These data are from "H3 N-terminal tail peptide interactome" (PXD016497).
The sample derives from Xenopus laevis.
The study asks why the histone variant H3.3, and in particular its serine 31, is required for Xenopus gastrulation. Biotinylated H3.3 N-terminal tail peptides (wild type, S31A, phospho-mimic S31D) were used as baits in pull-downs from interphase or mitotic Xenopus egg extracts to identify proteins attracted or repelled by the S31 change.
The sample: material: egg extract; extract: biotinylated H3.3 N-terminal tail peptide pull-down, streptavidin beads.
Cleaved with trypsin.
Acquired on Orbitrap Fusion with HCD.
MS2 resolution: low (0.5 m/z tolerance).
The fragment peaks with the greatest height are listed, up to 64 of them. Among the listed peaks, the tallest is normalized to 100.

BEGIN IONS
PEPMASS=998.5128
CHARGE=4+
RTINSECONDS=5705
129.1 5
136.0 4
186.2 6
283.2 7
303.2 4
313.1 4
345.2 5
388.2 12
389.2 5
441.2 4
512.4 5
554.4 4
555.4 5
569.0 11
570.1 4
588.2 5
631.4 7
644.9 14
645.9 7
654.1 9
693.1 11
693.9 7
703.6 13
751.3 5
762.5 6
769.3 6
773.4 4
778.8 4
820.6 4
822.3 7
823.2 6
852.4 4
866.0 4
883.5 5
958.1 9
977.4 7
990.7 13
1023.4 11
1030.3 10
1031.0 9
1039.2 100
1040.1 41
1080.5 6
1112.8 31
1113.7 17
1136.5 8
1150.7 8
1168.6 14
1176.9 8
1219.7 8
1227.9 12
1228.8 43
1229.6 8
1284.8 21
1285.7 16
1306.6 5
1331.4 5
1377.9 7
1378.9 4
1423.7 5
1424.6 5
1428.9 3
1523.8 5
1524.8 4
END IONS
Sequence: KEMAQYASNITSVLCQFPSQQIANILDSHAATLNRK
Confidence: 0.99
Theoretical neutral mass: 3990.0092 Da | Error: +3.2 ppm | Intensity explained: 51% | Neutral mass: 3990.022 Da | Order not shown by the fragments: K1-Q5, S8-N9, S12-V13, Q16-F17, S19-I22, A23-H29, T32-N34, R35-K36
Assigned peaks:
y2	303.2
y5	631.4
y7	773.4
y14	1523.8
y14++	762.5
y18++	990.7
y19++	1039.2
y19+++	693.1
y21++	1176.9
y22++	1227.9
y23++	1284.8
y25++	1377.9
b5	588.2
b6	751.3
b7	822.3
b9	1023.4
b10	1136.5
b10++	569.0
b13	1423.7
b15++	820.6
b17++	958.1
y1-H2O	129.1
y19-H2O++	1030.3
b12-H2O	1306.6
b12-H2O++	654.1
y20++ or y10	1112.8
immonium Y	136.0
b13 iso1	1424.6
y14 iso1	1524.8